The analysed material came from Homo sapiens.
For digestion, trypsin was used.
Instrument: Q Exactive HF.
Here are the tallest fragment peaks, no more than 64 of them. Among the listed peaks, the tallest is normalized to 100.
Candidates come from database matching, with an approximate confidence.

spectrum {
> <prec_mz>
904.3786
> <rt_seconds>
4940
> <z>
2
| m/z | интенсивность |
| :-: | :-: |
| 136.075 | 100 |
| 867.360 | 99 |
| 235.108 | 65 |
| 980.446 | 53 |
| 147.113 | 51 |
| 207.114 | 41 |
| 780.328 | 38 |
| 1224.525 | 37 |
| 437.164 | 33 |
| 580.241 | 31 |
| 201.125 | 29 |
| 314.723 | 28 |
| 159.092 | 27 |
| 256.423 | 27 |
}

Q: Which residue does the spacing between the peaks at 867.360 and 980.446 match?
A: The spacing comes out at 113.086. That corresponds to leucine or isoleucine (L/I), residue mass 113.084.

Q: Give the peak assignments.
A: [(147.113, "y1 +K"), (780.328, "y6"), (867.360, "y7 +S"), (980.446, "y8 +L"), (1224.525, "y10 +DE"), (235.108, "b2 +FS"), (437.164, "b4 +SD"), (207.114, "a2"), (159.092, "immonium W")]

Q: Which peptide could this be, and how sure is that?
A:
#1 FSSDFDELSGWM(ox)NEK (99%)

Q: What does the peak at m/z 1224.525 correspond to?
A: The ion y10 accounts for m/z 1224.525: the last 10 residues (DELSGWMNEK), charge 1+.

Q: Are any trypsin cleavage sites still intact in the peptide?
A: Zero.